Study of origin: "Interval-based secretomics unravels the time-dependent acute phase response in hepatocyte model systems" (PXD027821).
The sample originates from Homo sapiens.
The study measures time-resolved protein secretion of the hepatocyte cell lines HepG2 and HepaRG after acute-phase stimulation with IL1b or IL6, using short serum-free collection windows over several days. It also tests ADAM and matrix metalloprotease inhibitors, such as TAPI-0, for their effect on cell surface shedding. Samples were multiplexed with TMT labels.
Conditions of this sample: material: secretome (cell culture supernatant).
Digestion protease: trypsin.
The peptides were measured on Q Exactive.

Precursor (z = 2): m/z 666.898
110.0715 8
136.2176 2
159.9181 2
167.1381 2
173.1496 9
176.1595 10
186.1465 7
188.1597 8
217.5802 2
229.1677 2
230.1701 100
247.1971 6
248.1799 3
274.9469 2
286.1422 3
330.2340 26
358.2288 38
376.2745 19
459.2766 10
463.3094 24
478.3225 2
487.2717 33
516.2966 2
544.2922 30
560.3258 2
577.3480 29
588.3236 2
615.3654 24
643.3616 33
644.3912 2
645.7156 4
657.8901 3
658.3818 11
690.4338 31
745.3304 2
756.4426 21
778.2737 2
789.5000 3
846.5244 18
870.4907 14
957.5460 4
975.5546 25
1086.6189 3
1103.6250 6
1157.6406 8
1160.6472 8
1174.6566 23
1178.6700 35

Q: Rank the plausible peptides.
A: [TMT6plex]-QEGVLNSK[TMT6plex]
Conf.: firm

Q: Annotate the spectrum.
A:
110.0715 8 ?
136.2176 2 ?
159.9181 2 ?
167.1381 2 ?
173.1496 9 ?
176.1595 10 ?
186.1465 7 ?
188.1597 8 ?
217.5802 2 ?
229.1677 2 ?
230.1701 100 intact tag
247.1971 6 ?
248.1799 3 ?
274.9469 2 ?
286.1422 3 ?
330.2340 26 a(1)
358.2288 38 b(1)
376.2745 19 y(1)
459.2766 10 a(2)
463.3094 24 y(2)
478.3225 2 ?
487.2717 33 b(2)
516.2966 2 a(3)
544.2922 30 b(3)
560.3258 2 y(3)-NH3
577.3480 29 y(3)
588.3236 2 ?
615.3654 24 a(4)
643.3616 33 b(4)
644.3912 2 ?
645.7156 4 ?
657.8901 3 precursor-H2O 2+
658.3818 11 precursor-NH3 2+
690.4338 31 y(4)
745.3304 2 ?
756.4426 21 b(5)
778.2737 2 ?
789.5000 3 y(5)
846.5244 18 y(6)
870.4907 14 b(6)
957.5460 4 y(7)-H2O
975.5546 25 y(7)
1086.6189 3 ?
1103.6250 6 ?
1157.6406 8 ?
1160.6472 8 ?
1174.6566 23 ?
1178.6700 35 ?

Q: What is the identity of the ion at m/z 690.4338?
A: The identity of the m/z 690.4338 peak is y(4): the last 4 residues (LNSK), charge 1+.

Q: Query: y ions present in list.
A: y1, y2, y3, y4, y5, y6 and y7.